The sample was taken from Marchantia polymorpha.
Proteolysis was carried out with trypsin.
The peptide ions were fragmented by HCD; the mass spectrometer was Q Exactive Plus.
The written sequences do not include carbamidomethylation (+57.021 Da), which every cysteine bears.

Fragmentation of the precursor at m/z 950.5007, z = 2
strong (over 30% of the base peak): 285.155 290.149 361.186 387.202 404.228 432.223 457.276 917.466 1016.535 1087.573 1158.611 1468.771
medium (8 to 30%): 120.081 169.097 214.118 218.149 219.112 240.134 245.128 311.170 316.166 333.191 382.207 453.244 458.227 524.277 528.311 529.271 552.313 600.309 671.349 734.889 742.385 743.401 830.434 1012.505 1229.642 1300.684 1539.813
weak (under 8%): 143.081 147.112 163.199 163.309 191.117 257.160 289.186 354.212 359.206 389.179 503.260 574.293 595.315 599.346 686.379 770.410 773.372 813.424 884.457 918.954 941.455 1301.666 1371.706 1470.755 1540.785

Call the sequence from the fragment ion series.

A precursor at m/z 950.5007 with charge 2+ means a neutral mass of 1898.987 Da.

We read the y series from the C-terminus, starting from water plus a proton (19.018):
y1 147.112: +128.094 = K
y2 218.149: +71.037 = A
y3 289.186: +71.037 = A
y5 457.276: +168.090 = a gap (could be A + P, in either order)
y6 528.311: +71.035 = A
y7 599.346: +71.035 = A
y8 686.379: +87.033 = S
y9 743.401: +57.022 = G
y10 830.434: +87.033 = S
y11 917.466: +87.032 = S
y12 1016.535: +99.069 = V
y13 1087.573: +71.038 = A
y14 1158.611: +71.038 = A
y15 1229.642: +71.031 = A
y16 1300.684: +71.042 = A
y17 1371.706: +71.022 = A
y18 1468.771: +97.065 = P
y19 1539.813: +71.042 = A
The gap from the last y ion to the whole peptide (MH+) is 360.18, which corresponds to an unresolved gap

b series read N-terminus first; origin at a proton (1.007):
b2 219.112: +218.105 = a gap (could be A + F, in either order)
b3 290.149: +71.037 = A
b4 361.186: +71.037 = A
b5 432.223: +71.037 = A
b6 529.271: +97.048 = P
b7 600.309: +71.038 = A
b8 671.349: +71.040 = A
b9 742.385: +71.036 = A
b10 813.424: +71.039 = A
b11 884.457: +71.033 = A
b(n) 1540.785: +656.328 = an unresolved gap

Given the precursor mass, the b ion at 1540.785 and the y ion at 457.276 break bonds that are 97.06 apart: P
Given the precursor mass, the b ion at 1540.785 and the y ion at 289.186 break bonds that are 71.03 apart: A

What the steps support is {218.105}AAAPAAAAAVSSGSAAPAAAK; they leave the rest open.

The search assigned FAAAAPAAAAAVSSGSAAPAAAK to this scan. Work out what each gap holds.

218.105 = FA (calculated 218.106)
Peptide mass: 1898.985 Da (calculated).

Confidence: secure
Fragment matches: 147.112 y1 +K | 218.149 y2 +A | 289.186 y3 +A | 457.276 y5 +PA | 528.311 y6 +A | 599.346 y7 +A | 686.379 y8 +S | 743.401 y9 +G | 830.434 y10 +S | 917.466 y11 +S | 1016.535 y12 +V | 1087.573 y13 +A | 1158.611 y14 +A | 1229.642 y15 +A | 1300.684 y16 +A | 1371.706 y17 +A | 1468.771 y18 +P | 734.889 y18++ | 1539.813 y19 +A | 770.410 y19++ | 219.112 b2 +FA | 290.149 b3 +A | 361.186 b4 +A | 432.223 b5 +A | 529.271 b6 +P | 600.309 b7 +A | 671.349 b8 +A | 742.385 b9 +A | 813.424 b10 +A | 884.457 b11 +A | 1540.785 b19 | 191.117 a2 | 333.191 a4 | 404.228 a5 | 143.081 internal-AA | 169.097 internal-AP | 214.118 internal-AAA | 240.134 internal-AAP | 285.155 internal-AAAA | 311.170 internal-AAAP | 382.207 internal-PAAAA | 453.244 internal-PAAAAA | 120.081 F immonium